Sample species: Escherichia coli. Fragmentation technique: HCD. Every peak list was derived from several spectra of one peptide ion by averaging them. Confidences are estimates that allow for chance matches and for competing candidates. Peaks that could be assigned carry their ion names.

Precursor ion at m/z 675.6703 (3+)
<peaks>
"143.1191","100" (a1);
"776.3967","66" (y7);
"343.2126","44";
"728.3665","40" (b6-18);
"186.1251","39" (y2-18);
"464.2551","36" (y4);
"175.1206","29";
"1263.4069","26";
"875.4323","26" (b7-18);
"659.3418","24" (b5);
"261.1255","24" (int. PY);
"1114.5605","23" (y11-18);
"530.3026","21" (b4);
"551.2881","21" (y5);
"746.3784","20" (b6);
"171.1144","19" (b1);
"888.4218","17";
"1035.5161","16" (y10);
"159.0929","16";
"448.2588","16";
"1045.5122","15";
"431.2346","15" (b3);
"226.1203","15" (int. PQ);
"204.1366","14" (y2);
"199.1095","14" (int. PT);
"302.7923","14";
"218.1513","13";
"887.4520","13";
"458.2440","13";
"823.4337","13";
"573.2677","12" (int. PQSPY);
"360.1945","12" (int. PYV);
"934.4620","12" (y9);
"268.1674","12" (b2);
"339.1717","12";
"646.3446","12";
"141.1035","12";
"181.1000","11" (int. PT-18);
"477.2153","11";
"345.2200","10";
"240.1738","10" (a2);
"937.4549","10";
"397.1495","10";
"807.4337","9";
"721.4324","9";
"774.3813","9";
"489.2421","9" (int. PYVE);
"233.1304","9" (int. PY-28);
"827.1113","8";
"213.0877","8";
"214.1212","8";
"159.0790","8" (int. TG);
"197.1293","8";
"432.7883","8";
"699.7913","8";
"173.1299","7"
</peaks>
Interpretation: (+57.02)-IPYVESFPTGTPQSPYGK
Estimated confidence: confident, 99%
Modified residues: carbamidomethylation on the N-terminus
Bonds covered: 12 of 17
Stretches of unproven order: F7-P8, G10-T11, P12-Q13, P15-Y16, G17-K18